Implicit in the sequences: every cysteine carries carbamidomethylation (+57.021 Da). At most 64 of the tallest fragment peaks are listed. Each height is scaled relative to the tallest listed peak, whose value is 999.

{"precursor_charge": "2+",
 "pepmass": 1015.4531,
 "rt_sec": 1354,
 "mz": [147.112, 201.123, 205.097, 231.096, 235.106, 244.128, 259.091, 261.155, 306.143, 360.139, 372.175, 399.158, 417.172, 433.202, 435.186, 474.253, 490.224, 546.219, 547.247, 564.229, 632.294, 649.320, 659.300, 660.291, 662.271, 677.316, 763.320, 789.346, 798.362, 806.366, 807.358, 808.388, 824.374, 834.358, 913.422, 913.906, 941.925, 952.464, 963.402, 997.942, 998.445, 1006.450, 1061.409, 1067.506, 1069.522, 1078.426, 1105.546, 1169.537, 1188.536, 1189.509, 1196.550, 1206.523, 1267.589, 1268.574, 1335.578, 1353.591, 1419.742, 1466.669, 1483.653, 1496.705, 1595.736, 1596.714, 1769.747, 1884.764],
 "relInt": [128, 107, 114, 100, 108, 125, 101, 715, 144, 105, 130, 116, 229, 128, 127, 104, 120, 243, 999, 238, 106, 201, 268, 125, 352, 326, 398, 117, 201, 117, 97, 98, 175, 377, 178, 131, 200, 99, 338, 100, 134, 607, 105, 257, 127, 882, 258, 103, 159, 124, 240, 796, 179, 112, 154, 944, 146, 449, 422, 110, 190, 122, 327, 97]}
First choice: FGTEELFKDEATDGGGDNK
Confidence in the match: 99%
Chemical formula: C86H128N22O35
Theoretical neutral mass: 2028.8912 Da
Explained intensity: 83%
From protein: Chromodomain-helicase-DNA-binding protein 4 (CHD4, Q14839)
Species: Homo sapiens
Observed mass: 2028.892 Da
Residues the ladder does not order: G16-D17
Annotation:
147.112 → y(1)
205.097 → b(2)
231.096 → int TE
244.128 → y(2)-NH3
259.091 → int EE
261.155 → y(2)
306.143 → b(3)
360.139 → int TEE
372.175 → int EEL
417.172 → b(4)-H2O
433.202 → y(4)
435.186 → b(4)
490.224 → y(5)
546.219 → b(5)-H2O
547.247 → y(6)
564.229 → b(5)
649.320 → a(6)
659.300 → b(6)-H2O
662.271 → y(7)
677.316 → b(6)
763.320 → y(8)
789.346 → y(15)-H2O^2+
798.362 → y(15)^2+
806.366 → b(7)-H2O
824.374 → b(7)
834.358 → y(9)
941.925 → y(18)^2+
952.464 → b(8)
963.402 → y(10)
1006.450 → p-H2O^2+
1061.409 → y(11)-NH3
1067.506 → b(9)
1078.426 → y(11)
1189.509 → y(12)-NH3
1196.550 → b(10)
1206.523 → y(12)
1267.589 → b(11)
1335.578 → y(13)-H2O
1353.591 → y(13)
1466.669 → y(14)
1483.653 → b(13)
1595.736 → y(15)
1769.747 → b(17)

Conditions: Material from Homo sapiens was analysed. Which fragmentation method? HCD.